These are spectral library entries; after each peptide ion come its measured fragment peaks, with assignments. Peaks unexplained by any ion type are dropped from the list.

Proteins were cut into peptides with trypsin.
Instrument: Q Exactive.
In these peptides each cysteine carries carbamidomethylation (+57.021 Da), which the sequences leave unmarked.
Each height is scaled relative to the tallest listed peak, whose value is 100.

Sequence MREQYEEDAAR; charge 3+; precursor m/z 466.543
101.0707, 7 imm. Q
102.0555, 40 imm. E
104.0535, 13 imm. M
112.0874, 3 imm. R-NH3
136.0758, 97 imm. Y
158.0927, 8 y1-NH3
175.1193, 36 y1
229.1301, 10 y2-NH3
246.1564, 17 y2
271.1227, 16 b2-NH3
288.1494, 9 b2
300.1678, 4 y3-NH3
317.1934, 72 y3
389.1980, 5 a3
414.2111, 4 y4-H2O
417.1920, 21 b3
432.2207, 62 y4
517.2567, 29 a4
528.2274, 7 b4-NH3
543.2523, 23 y5-H2O
545.2504, 100 b4
561.2635, 92 y5
672.2953, 36 y6-H2O
680.3191, 80 a5
690.3055, 43 y6
708.3143, 41 b5
809.3618, 10 a6
837.3574, 24 b6
853.3721, 6 y7
1248.5619, 4 y10-H2O
ID confidence: very strong, 99%

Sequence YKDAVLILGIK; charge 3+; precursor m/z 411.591
129.1022, 87 y1-H2O
130.0860, 57 y1-NH3
136.0754, 47 imm. Y
143.1173, 26 internal AV-CO
147.1124, 100 y1
171.1123, 7 internal AV
187.0704, 10 internal DA
199.1801, 37 internal LI-CO
227.1749, 19 internal LI
244.1264, 7 internal KD
260.1959, 15 y2
284.1954, 35 internal AVL
286.1380, 11 internal DAV
292.1627, 9 b2
317.2174, 73 y3
389.1825, 8 b3-H2O
407.1944, 9 b3
430.3019, 86 y4
478.2266, 11 b4
543.3827, 24 y5
577.2952, 18 b5
ID confidence: very strong, 99%

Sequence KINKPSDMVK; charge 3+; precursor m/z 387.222
84.0814, 100 imm. K-NH3
86.0972, 19 imm. L/I
104.0536, 6 imm. M
129.1025, 53 y1-H2O
130.0865, 19 y1-NH3
147.1129, 18 y1
246.1816, 5 y2
300.1196, 9 internal PSD
334.1074, 3 internal SDM
338.6705, 3 y6^2
339.2033, 4 b3-NH3
377.2225, 5 y3
381.5458, 2 parent-NH3^3
402.7191, 2 y7^2
431.1606, 9 internal PSDM
492.2482, 2 y4
516.2825, 3 y9^2
530.2275, 7 internal PSDMV
579.2808, 9 y5
658.3249, 4 y6-H2O
676.3358, 39 y6
804.4302, 2 y7
914.4730, 3 b8
ID confidence: strong, 85%
Lower-ranked matches: KNIKPSDMVK, very weak, 15%

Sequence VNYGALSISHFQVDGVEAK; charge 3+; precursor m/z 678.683
147.1131, 23 y1
197.0925, 28 b2-NH3
200.1396, 13 y2-H2O
214.1189, 68 b2
218.1505, 43 y2
292.1295, 21 internal YGA
329.1825, 36 y3-H2O
335.1356, 12 internal NYG
347.1932, 16 y3
417.1790, 11 b4-NH3
500.2257, 11 internal SHFQ
503.2825, 46 y5
618.3114, 28 y6
717.3776, 19 y7
828.4150, 14 y8-NH3
829.4272, 36 y16^2
845.4427, 18 y8
959.4735, 15 y18-NH3^2
992.5077, 82 y9
1129.5632, 61 y10
1216.5991, 100 y11
1312.6628, 12 y12-NH3
1329.6733, 26 y12
1416.7239, 67 b13
1529.7896, 39 y14
1600.8281, 17 y15
1820.9176, 22 y17
ID confidence: very strong, 99%

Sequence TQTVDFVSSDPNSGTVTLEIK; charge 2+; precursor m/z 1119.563
173.1284, 4 internal TV-CO
201.1241, 9 internal TV
212.1033, 10 b2-H2O
213.0876, 3 b2-NH3
230.1140, 57 b2
235.1077, 6 internal DF-CO
260.1974, 13 y2
263.1035, 7 internal DF
313.1509, 40 b3-H2O
316.1506, 14 internal TVD
331.1615, 27 b3
362.1721, 14 internal VDF
371.2294, 5 y3-H2O
389.2393, 6 y3
412.2195, 16 b4-H2O
463.2190, 10 internal TVDF
502.3239, 6 y4
527.2495, 10 b5-H2O
545.2544, 8 b5
556.2715, 6 internal PNSGTV
603.3719, 25 y5
674.3152, 16 b6-H2O
692.3230, 4 b6
860.5092, 9 y8
947.5383, 6 y9
1141.6267, 14 y11-NH3
1158.6400, 100 y11
1273.6602, 11 y12
1447.7328, 78 y14
1546.8008, 6 y15
ID confidence: very strong, 99%

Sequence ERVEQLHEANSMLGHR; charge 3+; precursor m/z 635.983
101.0708, 1 imm. Q
102.0551, 3 a1
110.0713, 100 imm. H
167.0916, 1 internal GH-CO
175.1182, 18 y1
195.0874, 2 internal GH
229.1164, 1 internal VE
239.1120, 1 internal HE-CO
249.0976, 2 internal HE-H2O
267.1073, 2 internal HE
269.1230, 2 b2-NH3
295.1515, 2 y2-NH3
312.1736, 2 y2
352.1728, 2 y3-NH3
369.1976, 5 y3
482.2822, 5 y4
514.2593, 8 b4
546.7657, 3 b9^2
576.2708, 2 y10^2
613.3213, 4 y5
630.3092, 3 parent-NH3^3
638.7993, 4 b11-NH3^2
642.3214, 23 b5
647.3123, 3 b11^2
700.3474, 7 y6
727.4075, 38 a6
737.3859, 2 b6-H2O
755.4016, 40 b6
814.3981, 19 y7
864.4651, 31 a7
868.4117, 4 y8-NH3
885.4377, 39 y8
892.4579, 34 b7
1014.4786, 19 y9
1021.5038, 22 b8
1206.5864, 4 b10
ID confidence: very strong, 99%